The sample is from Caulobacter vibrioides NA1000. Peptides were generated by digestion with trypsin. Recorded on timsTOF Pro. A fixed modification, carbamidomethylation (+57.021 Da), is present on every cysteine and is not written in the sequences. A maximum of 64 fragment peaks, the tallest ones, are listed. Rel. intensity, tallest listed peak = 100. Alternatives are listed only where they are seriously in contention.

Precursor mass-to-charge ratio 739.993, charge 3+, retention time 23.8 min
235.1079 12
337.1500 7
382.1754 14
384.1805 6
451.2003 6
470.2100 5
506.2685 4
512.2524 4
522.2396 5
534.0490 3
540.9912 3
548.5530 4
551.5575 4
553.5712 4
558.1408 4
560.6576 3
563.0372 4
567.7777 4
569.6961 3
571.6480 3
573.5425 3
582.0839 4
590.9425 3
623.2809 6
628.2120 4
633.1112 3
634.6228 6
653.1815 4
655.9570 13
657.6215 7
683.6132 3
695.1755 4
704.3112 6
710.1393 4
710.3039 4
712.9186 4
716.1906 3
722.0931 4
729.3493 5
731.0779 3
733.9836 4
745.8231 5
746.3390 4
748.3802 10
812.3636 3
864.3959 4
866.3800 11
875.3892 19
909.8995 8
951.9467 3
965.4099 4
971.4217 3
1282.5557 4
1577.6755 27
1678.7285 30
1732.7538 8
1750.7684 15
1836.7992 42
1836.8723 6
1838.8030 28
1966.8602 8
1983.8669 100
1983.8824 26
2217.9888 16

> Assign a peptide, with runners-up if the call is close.
AYFSATSAHTCTGDGNAM[Oxidation]ALR
Chance of being right: 0.99
Next best: none close

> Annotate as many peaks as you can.
m/z 235.1079: b2
m/z 382.1754: b3
m/z 451.2003: b4-H2O
m/z 506.2685: y4
m/z 522.2396: b5-H2O
m/z 623.2809: b6-H2O
m/z 710.3039: y13++
m/z 733.9836: p-H2O+++
m/z 745.8231: y14++
m/z 748.3802: y7
m/z 866.3800: y17-H2O++
m/z 875.3892: y17++
m/z 909.8995: y18-H2O++
m/z 1282.5557: y12
m/z 1577.6755: y15
m/z 1678.7285: y16
m/z 1732.7538: y17-NH3
m/z 1836.7992: y18
m/z 1966.8602: y19-NH3
m/z 1983.8669: y19

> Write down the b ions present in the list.
b2 and b3.

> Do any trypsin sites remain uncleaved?
Missed sites: 0.

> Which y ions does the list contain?
y4, y7, y12, y13, y14, y15, y16, y17, y18 and y19.

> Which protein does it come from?
Succinate dehydrogenase flavoprotein subunit (CCNA_03642, A0A0H3CCQ9), residues 210 to 230.